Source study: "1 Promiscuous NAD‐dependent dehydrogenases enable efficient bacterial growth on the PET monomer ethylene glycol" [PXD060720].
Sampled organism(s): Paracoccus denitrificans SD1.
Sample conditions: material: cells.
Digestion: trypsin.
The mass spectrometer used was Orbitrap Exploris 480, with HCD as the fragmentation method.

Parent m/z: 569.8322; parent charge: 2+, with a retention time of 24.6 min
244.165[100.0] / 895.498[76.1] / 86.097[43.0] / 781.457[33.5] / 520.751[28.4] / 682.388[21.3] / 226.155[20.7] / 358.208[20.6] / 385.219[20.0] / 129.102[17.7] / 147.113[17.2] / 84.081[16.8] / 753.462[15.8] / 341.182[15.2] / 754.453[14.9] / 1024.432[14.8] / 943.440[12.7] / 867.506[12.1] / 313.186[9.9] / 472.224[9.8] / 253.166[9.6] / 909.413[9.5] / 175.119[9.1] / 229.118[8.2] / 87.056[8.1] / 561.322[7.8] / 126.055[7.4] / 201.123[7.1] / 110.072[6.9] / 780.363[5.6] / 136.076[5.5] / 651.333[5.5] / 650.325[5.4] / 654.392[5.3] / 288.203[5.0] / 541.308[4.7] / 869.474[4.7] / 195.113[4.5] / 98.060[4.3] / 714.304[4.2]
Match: LRDPSLVNPK 99%
Formula: C50H87N15O15 | Mass error: -0.7 ppm | Explained intensity: 75% | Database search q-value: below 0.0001 | Protein: Aspartate--tRNA(Asp/Asn) ligase (aspS, A1B431) | Protein positions: 79-88 | Precursor neutral mass: 1137.650 Da | Stretches of unproven order: L1-R2, P4-L6
Peak assignments: 244.17 (y2), 895.50 (b8), 86.10 (imm(L/I)), 781.46 (b7), 682.39 (b6), 226.16 (y2-18), 358.21 (y3), 385.22 (b3), 129.10 (y1-18), 147.11 (y1), 84.08 (imm(K-17)), 753.46 (a7), 341.18 (y3-17), 754.45 (y7), 867.51 (a8), 253.17 (b2-17), 87.06 (imm(N)), 561.32 (parent-17(2+)), 201.12 (internal SL), 654.39 (a6), 869.47 (y8)